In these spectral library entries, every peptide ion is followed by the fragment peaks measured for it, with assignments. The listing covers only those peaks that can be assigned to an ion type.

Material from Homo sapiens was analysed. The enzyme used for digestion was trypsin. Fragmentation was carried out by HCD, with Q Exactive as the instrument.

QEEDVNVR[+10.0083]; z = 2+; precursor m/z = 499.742
101.071 47 a1+
102.055 40 imm E
185.127 88 y1+
230.112 9 a2+
240.097 35 b2-H2O+
241.080 52 b2-NH3+
245.075 16 internal-ED
284.194 23 y2+
369.140 6 b3-H2O+
381.211 7 y3-NH3+
398.238 80 y3+
484.165 18 b4-H2O+
490.735 88 precursor-H2O++
497.305 100 y4+
583.231 6 b5-H2O+
612.332 77 y5+
723.360 28 y6-H2O+
741.375 75 y6+
870.413 23 y7+
Est. probability: 99%

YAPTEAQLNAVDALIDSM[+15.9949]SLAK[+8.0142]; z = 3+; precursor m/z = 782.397
136.075 51 imm Y
137.116 8 y1-H2O+
155.126 19 y1+
171.112 14 internal-AV
181.096 8 internal-PT-H2O
186.087 10 internal-NA
187.070 9 internal-DA
199.107 11 internal-PT
207.112 50 a2+
215.101 16 internal-VD
226.164 28 y2+
228.134 18 internal-LN
235.107 30 b2+
286.138 27 internal-AVD
300.154 9 internal-DAL
310.137 15 internal-PTE-H2O
328.148 17 internal-PTE
339.246 12 y3+
399.185 23 internal-APTE
426.278 21 y4+
527.243 37 internal-PTEAQ
562.248 9 b5+
573.309 8 y5+
596.348 21 y6-CH4SO+
633.283 12 b6+
640.327 18 internal-PTEAQL
660.345 40 y6+
711.372 46 y7-CH4SO+
761.345 18 b7+
775.371 100 y7+
824.457 45 y8-CH4SO+
874.427 16 b8+
888.455 92 y8+
937.541 13 y9-CH4SO+
1001.541 24 y9+
1008.572 10 y10-CH4SO+
1059.505 16 b10+
1072.570 11 y10+
1123.611 24 y11-CH4SO+
1187.599 26 y11+
Est. probability: 99%

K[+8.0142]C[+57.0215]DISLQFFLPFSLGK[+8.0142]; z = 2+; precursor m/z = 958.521
101.071 4 imm Q
120.081 15 imm F
133.043 4 imm C(cam)
137.116 56 y1-H2O+
155.127 11 y1+
173.128 4 internal-IS-CO
194.139 11 y2-H2O+
201.124 6 internal-IS
212.148 43 y2+
217.133 10 internal-PF-CO
245.128 9 internal-PF
276.065 14 internal-C[+57.0215]D
279.133 4 b2-H2O+
280.121 5 b2-NH3+
297.147 12 b2+
314.148 18 internal-PFS-H2O
325.232 20 y3+
329.182 4 internal-SLQ
332.160 22 internal-PFS
389.148 14 internal-C[+57.0215]DI
412.176 16 b3+
412.264 33 y4+
423.203 5 internal-QFF
445.245 9 internal-LPFS
476.178 4 internal-C[+57.0215]DIS
497.266 13 a4+
507.241 6 b4-H2O+
525.258 12 b4+
559.333 7 y5+
594.274 5 b5-H2O+
612.290 8 b5+
638.378 8 y6-H2O+
656.384 100 y6+
725.371 8 b6+
769.468 19 y7+
853.430 8 b7+
916.535 14 y8+
1000.497 7 b8+
1063.600 13 y9+
1147.568 12 b9+
1174.632 4 y10-NH3+
1191.664 9 y10+
1260.656 23 b10+
1391.772 11 y12+
1504.860 6 y13+
Est. probability: 99%

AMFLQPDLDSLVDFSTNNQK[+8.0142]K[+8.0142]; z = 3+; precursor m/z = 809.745
101.071 17 imm Q
120.081 100 imm F
137.116 10 y1-H2O+
155.127 6 y1+
175.089 41 a2+
185.092 5 internal-PD-CO
201.123 9 internal-SL
203.085 70 b2+
213.087 32 internal-PD
229.117 5 internal-DL
233.165 31 internal-FL-CO
242.149 11 internal-LQ
251.121 5 internal-MF-CO
261.160 19 internal-FL
279.116 5 internal-MF
291.232 32 y2+
298.139 6 internal-LDS-H2O
316.147 5 internal-LDS
326.171 13 internal-PDL
350.153 55 b3+
389.218 12 internal-FLQ
435.244 6 a4+
441.198 31 internal-PDLD
463.233 8 b4+
528.231 10 internal-PDLDS
533.338 6 y4+
641.317 8 internal-PDLDSL
647.384 5 y5+
748.424 8 y6+
812.932 5 y14++
835.459 20 y7+
910.462 5 y16-NH3++
918.967 23 y16++
965.490 5 y8-NH3+
973.993 9 y17-H2O++
974.488 14 y17-NH3++
982.527 19 y8+
1080.537 6 y9-NH3+
1097.553 35 y9+
1196.622 26 y10+
1309.700 7 y11+
1396.728 9 y12+
1511.768 5 y13+
Est. probability: 99%

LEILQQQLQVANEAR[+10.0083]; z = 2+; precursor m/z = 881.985
101.072 11 imm Q
102.055 5 imm E
185.127 16 y1+
199.181 8 internal-IL-CO
215.138 19 a2+
225.123 5 b2-H2O+
227.176 11 internal-IL
242.150 19 internal-LQ
243.134 100 b2+
256.164 18 y2+
257.124 7 internal-QQ
355.232 7 internal-ILQ
356.217 47 b3+
370.209 10 internal-LQQ
441.306 3 a4+
469.301 8 b4+
481.240 8 y4-H2O+
482.225 3 y4-NH3+
484.277 6 internal-EILQ
499.251 15 y4+
570.286 32 y5+
597.363 2 b5+
638.832 3 y11-H2O++
669.354 25 y6+
780.388 4 y7-NH3+
797.411 30 y7+
910.495 31 y8+
1038.555 25 y9+
1149.584 11 y10-NH3+
1166.613 36 y10+
1294.666 23 y11+
1407.766 13 y12+
Est. probability: 98%